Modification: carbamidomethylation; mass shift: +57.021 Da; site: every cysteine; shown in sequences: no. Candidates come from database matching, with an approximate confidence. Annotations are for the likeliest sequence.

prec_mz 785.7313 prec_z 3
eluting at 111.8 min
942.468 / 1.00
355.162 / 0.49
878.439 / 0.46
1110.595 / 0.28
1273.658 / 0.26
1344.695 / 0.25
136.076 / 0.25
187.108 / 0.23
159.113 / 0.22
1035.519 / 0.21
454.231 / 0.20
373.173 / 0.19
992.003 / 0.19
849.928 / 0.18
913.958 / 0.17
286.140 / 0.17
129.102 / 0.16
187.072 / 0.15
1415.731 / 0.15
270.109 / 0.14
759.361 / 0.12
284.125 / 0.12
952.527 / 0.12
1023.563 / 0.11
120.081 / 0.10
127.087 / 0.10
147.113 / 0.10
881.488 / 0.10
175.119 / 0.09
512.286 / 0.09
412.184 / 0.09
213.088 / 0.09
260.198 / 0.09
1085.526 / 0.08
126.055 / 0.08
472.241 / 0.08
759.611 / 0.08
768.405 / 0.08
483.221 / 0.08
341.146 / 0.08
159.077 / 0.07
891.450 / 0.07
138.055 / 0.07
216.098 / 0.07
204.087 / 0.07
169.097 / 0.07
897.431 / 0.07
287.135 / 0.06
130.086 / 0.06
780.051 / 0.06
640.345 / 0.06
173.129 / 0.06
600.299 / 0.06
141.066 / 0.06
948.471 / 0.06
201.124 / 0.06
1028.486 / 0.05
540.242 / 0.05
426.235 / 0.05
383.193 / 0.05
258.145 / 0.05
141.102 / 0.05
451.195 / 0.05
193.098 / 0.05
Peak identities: y19^2 at 942.47, b4-H2O at 355.16, y17^2 at 878.44, y10 at 1110.60, y11 at 1273.66, y12 at 1344.70, immonium Y at 136.08, internal-VS at 187.11, internal-VS-CO at 159.11, y21^2 at 1035.52, b5-H2O at 454.23, b4 at 373.17, y20^2 at 992.00, y16^2 at 849.93, y18^2 at 913.96, b3 at 286.14, y1-H2O at 129.10, b2 at 187.07, y13 at 1415.73, internal-GPD at 270.11, internal-PDA at 284.13, y8 at 952.53, y9 at 1023.56, y1 at 147.11, y7 at 881.49, y4 at 512.29, internal-PD at 213.09, y2 at 260.20, b5 at 472.24, y6 at 768.41, internal-AGPD at 341.15, a2 at 159.08, internal-VS-H2O at 169.10, y1-NH3 at 130.09, p-NH3^3 at 780.05, y5 at 640.35, b7 at 600.30, a3 at 258.15
Best hit: ADVSVGAGPDAAAYSAALQQHDIK
ID confidence: 99%
Close rivals: -
Mods: none
Molecular formula: C101H159N29O36
Calculated monoisotopic mass: 2354.1503 Da
Explained intensity: 79%
Cleavages seen: 19 of 23
Protein match: Fatty acid synthase (A0A8R2R2F9)
Observed mass: 2354.172 Da

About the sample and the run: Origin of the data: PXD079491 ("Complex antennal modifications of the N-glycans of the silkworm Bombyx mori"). The sample was taken from Bombyx mori. enzyme=trypsin. Tandem mass spectra were obtained on Q Exactive HF by means of HCD fragmentation.